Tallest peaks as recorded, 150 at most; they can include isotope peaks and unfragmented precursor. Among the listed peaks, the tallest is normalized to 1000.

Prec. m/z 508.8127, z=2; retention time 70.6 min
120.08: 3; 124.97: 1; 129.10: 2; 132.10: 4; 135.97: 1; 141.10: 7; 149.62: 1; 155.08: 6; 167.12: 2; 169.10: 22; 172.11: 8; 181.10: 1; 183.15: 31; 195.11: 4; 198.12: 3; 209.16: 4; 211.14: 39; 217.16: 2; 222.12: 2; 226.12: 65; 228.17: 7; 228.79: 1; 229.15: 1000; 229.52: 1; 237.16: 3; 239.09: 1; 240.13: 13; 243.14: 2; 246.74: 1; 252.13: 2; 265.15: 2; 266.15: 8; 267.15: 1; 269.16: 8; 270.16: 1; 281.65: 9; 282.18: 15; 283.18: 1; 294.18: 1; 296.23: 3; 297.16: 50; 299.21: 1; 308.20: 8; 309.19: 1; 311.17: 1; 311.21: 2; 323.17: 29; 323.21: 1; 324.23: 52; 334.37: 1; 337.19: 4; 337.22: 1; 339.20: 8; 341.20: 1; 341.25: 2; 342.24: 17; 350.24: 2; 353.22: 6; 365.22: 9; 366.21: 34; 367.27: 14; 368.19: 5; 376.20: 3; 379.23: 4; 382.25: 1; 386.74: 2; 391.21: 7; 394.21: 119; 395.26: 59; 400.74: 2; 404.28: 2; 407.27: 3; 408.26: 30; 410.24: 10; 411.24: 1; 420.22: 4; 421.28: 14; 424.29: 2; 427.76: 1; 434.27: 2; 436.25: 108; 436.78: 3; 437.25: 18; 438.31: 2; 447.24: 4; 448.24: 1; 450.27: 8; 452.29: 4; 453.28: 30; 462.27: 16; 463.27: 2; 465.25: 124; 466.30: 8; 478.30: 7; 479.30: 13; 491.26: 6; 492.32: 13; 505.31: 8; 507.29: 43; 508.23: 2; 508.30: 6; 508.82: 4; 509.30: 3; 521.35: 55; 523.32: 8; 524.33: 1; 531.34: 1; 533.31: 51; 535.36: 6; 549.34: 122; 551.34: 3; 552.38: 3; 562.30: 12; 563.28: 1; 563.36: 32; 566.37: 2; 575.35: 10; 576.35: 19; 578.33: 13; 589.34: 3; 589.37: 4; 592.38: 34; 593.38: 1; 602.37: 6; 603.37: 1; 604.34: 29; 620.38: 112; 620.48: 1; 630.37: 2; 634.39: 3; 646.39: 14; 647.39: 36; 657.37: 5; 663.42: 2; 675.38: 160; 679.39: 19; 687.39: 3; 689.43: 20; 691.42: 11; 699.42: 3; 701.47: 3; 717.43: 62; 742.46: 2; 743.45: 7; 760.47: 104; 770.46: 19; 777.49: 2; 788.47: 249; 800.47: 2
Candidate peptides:
1. APAPGAPLLPL: 95%
2. PLALPGAPAPL: 5%
Another sequence also explains some of the peaks.
Molecular formula: C49H81N11O12; Theoretical neutral mass: 1015.6066 Da; Explained intensity: 73%; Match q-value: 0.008; Protein's organism: Homo sapiens; Order not shown by the fragments: A1-P2
Assigned peaks for the first candidate:
m/z 229.15: y(2)
m/z 788.47: b(9)
m/z 675.38: b(8)
m/z 465.25: b(6)
m/z 549.34: internal PGAPLL
m/z 394.21: b(5)
m/z 436.25: internal PGAPL
m/z 760.47: a(9)
m/z 226.12: internal APG
m/z 395.26: internal APLL
m/z 324.23: y(3)-H2O
m/z 297.16: internal APGA
m/z 211.14: y(2)-H2O
m/z 647.39: a(8)
m/z 366.21: a(5)
m/z 323.17: internal PAPG
m/z 169.10: b(2)
m/z 770.46: b(9)-H2O
m/z 437.25: a(6)
m/z 342.24: y(3)
m/z 282.18: internal APL
m/z 421.28: internal PLLP
m/z 240.13: b(3)
m/z 562.30: b(7)
m/z 339.20: internal GAPL
m/z 266.15: internal PAP
m/z 141.10: a(2)
m/z 491.26: internal PAPGAP
m/z 155.08: internal PG
m/z 657.37: b(8)-H2O
m/z 132.10: y(1)
m/z 447.24: b(6)-H2O
m/z 337.19: b(4)
m/z 552.38: y(5)
m/z 376.20: b(5)-H2O
m/z 222.12: b(3)-H2O
m/z 777.49: y(8)
m/z 448.24: b(6)-H2O 13C
m/z 267.15: internal PAP 13C
m/z 309.19: a(4)

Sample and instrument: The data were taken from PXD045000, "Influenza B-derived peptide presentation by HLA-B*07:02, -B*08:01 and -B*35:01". Sampled organism(s): Homo sapiens. Sample conditions: strain: C1R.B*07:02; material: B-lymphoblastoid cells; genotype: transfected with HLA-B*07:02; treatment: uninfected; extract: HLA class I peptides immunopurified with W6/32 antibody; fraction: pool 8. The peptides were analyzed without enzymatic digestion. These spectra were measured on Q Exactive.